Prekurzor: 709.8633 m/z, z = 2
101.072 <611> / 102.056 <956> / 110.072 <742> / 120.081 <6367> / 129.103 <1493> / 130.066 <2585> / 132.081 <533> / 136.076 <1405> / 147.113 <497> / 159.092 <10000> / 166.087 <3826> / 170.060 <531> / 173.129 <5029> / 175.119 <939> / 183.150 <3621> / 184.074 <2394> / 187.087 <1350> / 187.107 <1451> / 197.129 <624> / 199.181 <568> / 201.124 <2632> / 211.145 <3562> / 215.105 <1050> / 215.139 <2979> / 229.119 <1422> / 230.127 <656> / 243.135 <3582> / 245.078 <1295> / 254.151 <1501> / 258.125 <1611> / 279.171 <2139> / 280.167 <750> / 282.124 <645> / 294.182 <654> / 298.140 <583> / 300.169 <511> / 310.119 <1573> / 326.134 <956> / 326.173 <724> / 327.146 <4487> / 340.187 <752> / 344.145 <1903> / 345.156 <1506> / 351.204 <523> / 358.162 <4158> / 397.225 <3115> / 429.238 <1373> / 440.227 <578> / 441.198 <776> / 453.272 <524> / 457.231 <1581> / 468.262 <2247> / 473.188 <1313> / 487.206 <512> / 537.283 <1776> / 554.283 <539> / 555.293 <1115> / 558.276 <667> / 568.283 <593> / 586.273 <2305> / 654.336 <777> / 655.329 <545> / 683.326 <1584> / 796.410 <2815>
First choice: IEDVEPIWASLF
Estimated probability: 99%
Intensity explained: 57%
Backbone bonds with an ion: 8 of 11
From protein: Large ribosomal subunit protein P1 (NCU08960, Q7S796)
Location: 36-47
Taxon: Neurospora crassa
Neutral mass: 1417.712 Da
Residues whose order the peaks leave open: I1-E2, W8-S10
Ion assignments: 102.06 [imm(E)]; 120.08 [imm(F)]; 159.09 [imm(W)]; 166.09 [y1]; 215.14 [a2]; 243.14 [b2]; 279.17 [y2]; 326.13 [internal EDV-H2O]; 326.17 [internal VEP]; 327.15 [internal WAS-H2O]; 340.19 [internal EPI]; 344.15 [internal EDV]; 345.16 [internal WAS]; 358.16 [b3]; 397.23 [internal PIW]; 429.24 [a4]; 441.20 [internal DVEP]; 457.23 [b4]; 468.26 [internal PIWA]; 473.19 [internal EDVE]; 555.29 [internal PIWAS]; 558.28 [a5]; 586.27 [b5]; 655.33 [a6]; 683.33 [b6]; 796.41 [b7]

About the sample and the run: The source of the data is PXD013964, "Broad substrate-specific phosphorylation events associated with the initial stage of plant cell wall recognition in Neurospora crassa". Sample: Neurospora crassa. The sample: strain: FGSC 2489; genotype: wild type; medium: Vogel's salts, pre-grown on 2% sucrose; treatment: cellobiose; dose: 0.5%; time: 2 minute. Enzyme used for proteolysis: trypsin. The instrument used was Q Exactive.